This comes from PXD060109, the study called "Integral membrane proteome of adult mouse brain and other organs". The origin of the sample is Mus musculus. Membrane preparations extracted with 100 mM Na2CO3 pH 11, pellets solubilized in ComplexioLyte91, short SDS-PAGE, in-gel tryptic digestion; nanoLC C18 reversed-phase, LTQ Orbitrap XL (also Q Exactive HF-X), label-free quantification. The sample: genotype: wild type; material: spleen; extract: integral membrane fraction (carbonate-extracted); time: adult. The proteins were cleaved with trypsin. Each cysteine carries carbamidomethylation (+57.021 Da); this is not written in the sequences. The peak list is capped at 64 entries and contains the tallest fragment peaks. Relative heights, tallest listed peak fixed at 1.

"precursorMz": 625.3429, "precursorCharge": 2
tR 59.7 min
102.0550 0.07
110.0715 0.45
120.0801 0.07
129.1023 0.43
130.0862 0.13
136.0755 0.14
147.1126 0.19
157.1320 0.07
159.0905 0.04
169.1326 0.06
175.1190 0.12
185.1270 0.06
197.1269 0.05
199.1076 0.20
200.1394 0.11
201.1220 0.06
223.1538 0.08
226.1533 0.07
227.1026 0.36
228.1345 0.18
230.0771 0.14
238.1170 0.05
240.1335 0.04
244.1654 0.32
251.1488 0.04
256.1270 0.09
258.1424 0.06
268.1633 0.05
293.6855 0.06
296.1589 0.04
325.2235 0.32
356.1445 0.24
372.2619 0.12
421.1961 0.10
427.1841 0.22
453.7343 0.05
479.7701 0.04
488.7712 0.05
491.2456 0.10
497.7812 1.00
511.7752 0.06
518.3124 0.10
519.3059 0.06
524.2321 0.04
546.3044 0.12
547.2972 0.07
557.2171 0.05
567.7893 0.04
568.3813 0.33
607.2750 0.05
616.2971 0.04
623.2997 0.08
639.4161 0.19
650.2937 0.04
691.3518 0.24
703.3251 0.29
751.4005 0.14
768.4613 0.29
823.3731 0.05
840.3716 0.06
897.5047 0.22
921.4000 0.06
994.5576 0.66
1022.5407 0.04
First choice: no confident match
Observed mass: 1248.671 Da